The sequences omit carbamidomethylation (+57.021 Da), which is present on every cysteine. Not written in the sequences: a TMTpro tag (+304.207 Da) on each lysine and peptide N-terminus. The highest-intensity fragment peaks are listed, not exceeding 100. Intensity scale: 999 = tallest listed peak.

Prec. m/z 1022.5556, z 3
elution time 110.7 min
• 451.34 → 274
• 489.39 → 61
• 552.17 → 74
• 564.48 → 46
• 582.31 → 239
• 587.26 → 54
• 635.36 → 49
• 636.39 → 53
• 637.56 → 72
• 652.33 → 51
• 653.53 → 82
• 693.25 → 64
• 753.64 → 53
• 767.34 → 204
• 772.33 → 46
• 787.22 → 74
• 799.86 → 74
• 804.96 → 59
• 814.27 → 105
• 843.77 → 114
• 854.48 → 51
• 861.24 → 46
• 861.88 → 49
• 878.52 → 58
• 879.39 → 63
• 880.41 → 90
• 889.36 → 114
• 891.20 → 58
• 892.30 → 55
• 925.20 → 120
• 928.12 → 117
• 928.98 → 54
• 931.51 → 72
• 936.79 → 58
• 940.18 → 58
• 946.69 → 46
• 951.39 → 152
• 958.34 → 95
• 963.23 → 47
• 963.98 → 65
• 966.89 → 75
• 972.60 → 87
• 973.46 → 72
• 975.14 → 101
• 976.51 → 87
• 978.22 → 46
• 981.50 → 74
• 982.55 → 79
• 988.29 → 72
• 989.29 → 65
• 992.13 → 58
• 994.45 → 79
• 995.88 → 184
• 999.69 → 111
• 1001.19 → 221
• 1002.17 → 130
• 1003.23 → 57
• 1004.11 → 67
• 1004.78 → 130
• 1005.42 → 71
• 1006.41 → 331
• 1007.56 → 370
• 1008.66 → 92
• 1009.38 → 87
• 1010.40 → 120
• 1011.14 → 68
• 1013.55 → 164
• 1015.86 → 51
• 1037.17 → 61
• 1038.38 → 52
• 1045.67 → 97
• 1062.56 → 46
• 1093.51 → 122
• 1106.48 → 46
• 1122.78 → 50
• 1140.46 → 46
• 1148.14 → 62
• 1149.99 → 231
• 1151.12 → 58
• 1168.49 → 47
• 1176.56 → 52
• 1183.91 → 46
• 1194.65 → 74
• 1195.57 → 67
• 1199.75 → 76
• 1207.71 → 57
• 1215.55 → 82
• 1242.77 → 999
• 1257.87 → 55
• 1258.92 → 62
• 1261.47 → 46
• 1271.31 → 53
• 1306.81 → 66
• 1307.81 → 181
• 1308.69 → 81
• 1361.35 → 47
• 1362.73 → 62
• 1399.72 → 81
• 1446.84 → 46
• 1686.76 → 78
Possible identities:
  LAPAN(deam)GM(ox)PTGENVISVAELINAMK, probability 80%
  LAPANGM(ox)PTGEN(deam)VISVAELINAMK, probability 5%
Too few site-determining ions to place the modification firmly.
Source protein: Mitochondrial proton/calcium exchanger protein (LETM1, O95202) | Organism: Homo sapiens | Precursor neutral mass: 3064.645 Da
Peak labels, assuming the first:
m/z 451.34: y1 +K
m/z 582.31: y2 +M
m/z 653.53: y3 +A
m/z 767.34: y4 +N
m/z 880.41: y5 +I
m/z 946.69: y15 2+
m/z 1045.67: y17 2+ +PT
m/z 489.39: b2 +LA
m/z 772.33: b5 +PAN(deam)
m/z 976.51: b7 +GM(ox)
m/z 1686.76: b14
m/z 843.77: b14 2+
m/z 972.60: b17 2+ +SVA
m/z 1093.51: b19 2+ +EL
m/z 1149.99: b20 2+ +I
m/z 1242.77: b22 2+ +NA
m/z 635.36: y3-H2O
m/z 1362.73: y10-NH3
m/z 958.34: b7-H2O
m/z 928.12: b16-H2O 2+

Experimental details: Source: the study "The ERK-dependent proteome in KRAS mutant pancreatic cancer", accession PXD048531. The sample derives from Homo sapiens. Experimental condition: material: cultured cells; health: pancreatic ductal adenocarcinoma (KRAS mutant); extract: total peptides (global proteome); multiplexed conditions: SCH772984 1 uM vs vehicle (DMSO), 1 h and 24 h; fraction: 16. Digestion was done with trypsin. The mass spectrometer used was Orbitrap Fusion Lumos, with CID as the fragmentation method. The fragment scans are low resolution (about ±0.5 m/z).